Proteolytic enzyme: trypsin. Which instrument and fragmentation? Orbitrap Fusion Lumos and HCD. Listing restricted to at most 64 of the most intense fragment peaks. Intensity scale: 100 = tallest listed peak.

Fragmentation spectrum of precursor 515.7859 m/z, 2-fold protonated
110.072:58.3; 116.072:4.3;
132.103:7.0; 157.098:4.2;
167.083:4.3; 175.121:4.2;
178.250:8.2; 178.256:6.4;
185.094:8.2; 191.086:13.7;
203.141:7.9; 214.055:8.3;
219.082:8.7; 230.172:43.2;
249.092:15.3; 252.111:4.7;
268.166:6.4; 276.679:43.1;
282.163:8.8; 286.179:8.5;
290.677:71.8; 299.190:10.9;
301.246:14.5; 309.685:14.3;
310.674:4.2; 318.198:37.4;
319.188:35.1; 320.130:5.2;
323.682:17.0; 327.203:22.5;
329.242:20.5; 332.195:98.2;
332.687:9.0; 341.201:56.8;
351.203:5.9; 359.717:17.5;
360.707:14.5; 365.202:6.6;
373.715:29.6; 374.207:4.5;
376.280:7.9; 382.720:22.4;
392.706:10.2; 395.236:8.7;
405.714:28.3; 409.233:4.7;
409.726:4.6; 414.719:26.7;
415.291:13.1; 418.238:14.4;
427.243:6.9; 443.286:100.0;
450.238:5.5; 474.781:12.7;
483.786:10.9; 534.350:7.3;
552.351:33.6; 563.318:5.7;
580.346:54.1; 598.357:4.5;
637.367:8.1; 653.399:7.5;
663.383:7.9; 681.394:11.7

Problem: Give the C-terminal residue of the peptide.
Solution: Leucine or isoleucine, L/I.

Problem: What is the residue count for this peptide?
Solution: Peptide length = 7 residues.

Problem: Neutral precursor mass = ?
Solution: Multiplying (m/z − 1.00728) by 2 gives a neutral mass of 1029.557 Da.

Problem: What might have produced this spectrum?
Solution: (tmt)-VNHTM(ox)AL
Certainty: confident, 99%
Not ruled out: none

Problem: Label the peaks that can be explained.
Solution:
* 132.10 = y1
* 203.14 = y2
* 329.24 = b1
* 443.29 = b2
* 580.35 = b3
* 681.39 = b4
* 341.20 = b4^2
* 414.72 = b5^2
* 450.24 = b6^2
* 286.18 = y3-64
* 563.32 = b3-17
* 663.38 = b4-18
* 332.20 = b4-18^2
* 332.69 = b4-17^2
* 405.71 = b5-18^2
* 301.25 = a1
* 415.29 = a2
* 552.35 = a3
* 653.40 = a4
* 483.79 = precursor-64^2
* 191.09 = internal M(ox)A-28
* 219.08 = internal M(ox)A
* 249.09 = internal TM(ox)
* 252.11 = internal NH
* 320.13 = internal TM(ox)A
* 110.07 = H immonium
* 230.17 = intact tag

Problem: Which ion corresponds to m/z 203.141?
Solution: It is y2 at m/z 203.141: the last 2 residues (AL), charge 1+.

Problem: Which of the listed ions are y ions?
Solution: y1 and y2.